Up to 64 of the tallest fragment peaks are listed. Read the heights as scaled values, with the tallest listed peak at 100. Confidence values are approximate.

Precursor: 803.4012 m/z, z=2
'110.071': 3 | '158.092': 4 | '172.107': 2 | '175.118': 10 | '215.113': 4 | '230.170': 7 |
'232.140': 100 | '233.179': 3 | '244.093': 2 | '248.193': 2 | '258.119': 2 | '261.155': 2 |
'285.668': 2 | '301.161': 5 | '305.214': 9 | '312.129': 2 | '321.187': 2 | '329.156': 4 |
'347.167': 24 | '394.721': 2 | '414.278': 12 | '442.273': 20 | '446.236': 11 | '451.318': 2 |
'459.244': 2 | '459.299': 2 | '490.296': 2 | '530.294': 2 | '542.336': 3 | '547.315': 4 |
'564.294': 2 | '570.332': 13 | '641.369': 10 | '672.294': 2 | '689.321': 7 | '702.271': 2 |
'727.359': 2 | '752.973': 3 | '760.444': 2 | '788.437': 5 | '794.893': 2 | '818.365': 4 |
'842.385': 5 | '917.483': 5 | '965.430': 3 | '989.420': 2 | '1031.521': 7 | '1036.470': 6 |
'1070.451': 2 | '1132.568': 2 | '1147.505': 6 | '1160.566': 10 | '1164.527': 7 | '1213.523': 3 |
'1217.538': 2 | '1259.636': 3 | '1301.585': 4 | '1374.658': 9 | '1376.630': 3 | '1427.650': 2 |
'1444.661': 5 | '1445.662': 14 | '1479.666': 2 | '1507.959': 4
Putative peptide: [+304.2071]-HQAFENEVN[+0.9840]GR
Estimated probability: 0.99
Elemental formula: C62[13C]7H105N19[15N]2O23
Mass error: +0.7 ppm
Source protein: Spectrin alpha chain, erythrocytic 1 (Spta1, P08032)
Residues: 1539-1549
Residues the ladder does not order: none
Peak assignments: 110.07 = imm H, 158.09 = y1-NH3, 175.12 = y1, 215.11 = y2-NH3, 232.14 = y2, 244.09 = internal EN, 305.21 = whole tag, 329.16 = y3-H2O, 347.17 = y3, 414.28 = a1, 442.27 = b1, 446.24 = y4, 459.24 = b5++, 542.34 = a2, 570.33 = b2, 641.37 = b3, 672.29 = y6-NH3, 689.32 = y6, 760.44 = a4, 788.44 = b4, 794.89 = parent-NH3++, 818.37 = y7, 917.48 = b5, 965.43 = y8, 1031.52 = b6, 1036.47 = y9, 1132.57 = a7, 1147.51 = y10-NH3, 1160.57 = b7, 1164.53 = y10, 1259.64 = b8, 1374.66 = b9

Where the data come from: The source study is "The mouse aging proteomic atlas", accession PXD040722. The biological material was derived from Mus musculus. Recorded for this sample: strain: C57BL/6J; genotype: wild type; mixed in run: ages 6, 15, 24 and 30 months. The sample was digested using trypsin. The measurements were made on Orbitrap Fusion Lumos.